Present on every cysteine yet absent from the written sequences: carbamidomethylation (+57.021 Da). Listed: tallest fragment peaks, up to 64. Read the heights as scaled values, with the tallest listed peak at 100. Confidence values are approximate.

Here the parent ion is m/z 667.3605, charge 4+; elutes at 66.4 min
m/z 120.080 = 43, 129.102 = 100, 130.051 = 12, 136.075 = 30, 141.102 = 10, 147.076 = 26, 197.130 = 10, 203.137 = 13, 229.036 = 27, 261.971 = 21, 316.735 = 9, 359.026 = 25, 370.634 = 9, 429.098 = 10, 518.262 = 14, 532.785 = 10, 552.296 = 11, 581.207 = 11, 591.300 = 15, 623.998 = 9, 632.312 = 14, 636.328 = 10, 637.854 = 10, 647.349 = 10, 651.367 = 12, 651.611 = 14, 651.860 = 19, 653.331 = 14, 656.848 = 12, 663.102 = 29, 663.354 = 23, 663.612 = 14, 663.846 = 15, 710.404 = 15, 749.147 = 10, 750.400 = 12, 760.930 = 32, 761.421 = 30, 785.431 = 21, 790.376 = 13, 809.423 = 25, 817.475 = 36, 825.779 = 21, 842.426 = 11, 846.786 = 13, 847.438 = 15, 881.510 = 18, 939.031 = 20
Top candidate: KNASEM(ox)IDKLTLTFNRTRQAVIT - 90%
Chemical formula: C114H196N34O37S | Monoisotopic mass: 2665.4221 Da | Matched intensity: 28% | Bond coverage: 6 of 22 | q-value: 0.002 | Protein match: ATP synthase F(1) complex subunit gamma, mitochondrial (ATP5F1C, P36542) | Protein positions: 262-284 | Protein's organism: Homo sapiens | Observed mass: 2665.413 Da | Order not fixed by the main ion series: N2-I7, L12-T23
Matched peaks: y12^2+ = 710.404 | y13^2+ = 760.930 | y14^2+ = 817.475 | y15^2+ = 881.510 | y16^2+ = 939.031 | y22^3+ = 846.786 | b7 = 790.376 | precursor-64^4+ = 651.367 | precursor-17^4+ = 663.102 | imm F = 120.080 | precursor-17^4+ iso1 = 663.354

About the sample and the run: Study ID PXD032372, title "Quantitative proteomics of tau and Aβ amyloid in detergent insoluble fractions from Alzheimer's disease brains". The biological source of the sample is Homo sapiens. Sample conditions: material: frontal cortex; clinical group: Alzheimer's disease. Protease: Lys-N. These are HCD spectra acquired on Orbitrap Eclipse.